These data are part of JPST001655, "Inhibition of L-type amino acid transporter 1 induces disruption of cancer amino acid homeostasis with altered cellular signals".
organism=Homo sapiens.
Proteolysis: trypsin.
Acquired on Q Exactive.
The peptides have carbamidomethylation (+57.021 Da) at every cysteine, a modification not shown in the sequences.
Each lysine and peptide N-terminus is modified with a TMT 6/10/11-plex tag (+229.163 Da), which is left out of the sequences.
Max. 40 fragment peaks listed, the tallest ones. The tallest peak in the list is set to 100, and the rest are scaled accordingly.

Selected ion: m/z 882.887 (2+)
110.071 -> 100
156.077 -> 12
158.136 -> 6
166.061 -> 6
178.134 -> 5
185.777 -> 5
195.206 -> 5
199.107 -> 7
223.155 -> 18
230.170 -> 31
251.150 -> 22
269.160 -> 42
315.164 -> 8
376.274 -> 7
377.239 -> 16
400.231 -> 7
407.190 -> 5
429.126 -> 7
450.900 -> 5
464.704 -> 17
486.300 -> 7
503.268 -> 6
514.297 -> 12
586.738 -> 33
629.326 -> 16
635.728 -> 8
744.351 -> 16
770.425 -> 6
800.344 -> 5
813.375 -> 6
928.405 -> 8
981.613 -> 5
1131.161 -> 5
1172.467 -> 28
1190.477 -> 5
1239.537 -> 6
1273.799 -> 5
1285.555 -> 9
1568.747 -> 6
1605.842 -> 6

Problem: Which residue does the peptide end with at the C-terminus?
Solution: Leucine or isoleucine (L/I)

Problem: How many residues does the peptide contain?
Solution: It has 12 residues.

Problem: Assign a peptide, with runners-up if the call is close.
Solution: FHDDS[Phospho]DEDLLHI
ID confidence: 99%

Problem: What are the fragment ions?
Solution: y2 = 269.16, b1 = 377.24, b2 = 514.30, b3 = 629.33, b4 = 744.35, b8++ = 635.73, y2-H2O = 251.15, b5-H3PO4 = 813.38, b6-H3PO4 = 928.41, b6-H3PO4++ = 464.70, b8-H3PO4 = 1172.47, b8-H3PO4++ = 586.74, b9-H3PO4 = 1285.56, a2 = 486.30, imm(H) = 110.07, tag ion = 230.17

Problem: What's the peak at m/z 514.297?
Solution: The annotation at m/z 514.297 is b2, which stands for the first 2 residues (FH), charge 1+.

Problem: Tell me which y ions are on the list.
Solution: y2.

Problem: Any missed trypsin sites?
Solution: Missed sites: 0.

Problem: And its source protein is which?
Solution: Cation-independent mannose-6-phosphate receptor (IGF2R, P11717), residues 2480 to 2491.